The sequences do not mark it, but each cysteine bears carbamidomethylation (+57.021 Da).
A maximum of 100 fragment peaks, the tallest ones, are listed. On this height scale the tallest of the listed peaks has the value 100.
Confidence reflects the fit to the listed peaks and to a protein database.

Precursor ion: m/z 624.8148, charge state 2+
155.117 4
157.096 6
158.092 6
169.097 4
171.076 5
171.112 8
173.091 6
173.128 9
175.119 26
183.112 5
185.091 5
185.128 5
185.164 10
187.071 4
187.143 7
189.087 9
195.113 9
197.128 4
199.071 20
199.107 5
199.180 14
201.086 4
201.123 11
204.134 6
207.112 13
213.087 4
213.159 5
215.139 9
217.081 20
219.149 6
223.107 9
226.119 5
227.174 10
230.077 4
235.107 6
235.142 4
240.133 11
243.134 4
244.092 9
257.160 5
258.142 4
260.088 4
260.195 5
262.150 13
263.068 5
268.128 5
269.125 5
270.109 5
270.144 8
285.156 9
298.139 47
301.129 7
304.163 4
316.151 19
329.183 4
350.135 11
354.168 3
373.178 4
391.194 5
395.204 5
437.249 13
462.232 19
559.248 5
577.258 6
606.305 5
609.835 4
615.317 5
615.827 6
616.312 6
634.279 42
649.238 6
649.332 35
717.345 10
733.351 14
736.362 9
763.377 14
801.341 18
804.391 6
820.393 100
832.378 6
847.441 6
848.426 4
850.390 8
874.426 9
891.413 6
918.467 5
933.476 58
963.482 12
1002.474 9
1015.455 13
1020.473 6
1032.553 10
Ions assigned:
- y1-NH3, 158.092
- internal-LG, 171.112
- internal-TV-CO, 173.128
- y1, 175.119
- internal-TV-H2O, 183.112
- internal-PD-CO, 185.091
- internal-VL-CO, 185.164
- a2, 189.087
- b2-H2O, 199.071
- internal-TV, 201.123
- internal-PD, 213.087
- internal-VL, 213.159
- b2, 217.081
- internal-GNP, 269.125
- internal-LGN, 285.156
- b3-H2O, 298.139
- b3, 316.151
- y6-H2O 2+, 373.178
- y3, 437.249
- precursor-NH3 2+, 616.312
- y5, 649.332
- y6, 763.377
- y7, 820.393
- y8, 933.476
- y9, 1032.553
Assignment: DTVLGNPDVYR
Match probability: 0.99
Mods: none | Calculated mass: 1247.6146 Da | Bond coverage: 7 of 10 | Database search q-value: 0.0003 | Neutral mass: 1247.615 Da | Order taken from the database: D1-T2, P7-D8, V9-Y10

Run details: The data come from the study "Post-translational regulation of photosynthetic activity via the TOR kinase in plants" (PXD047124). Sample organism: Nicotiana benthamiana. Experimental condition: material: leaf; treatment: biotin labelling; time: 30 min; extract: streptavidin enrichment of biotinylated proteins. Proteolysis: trypsin. Mass spectrometer Q Exactive, fragmentation HCD.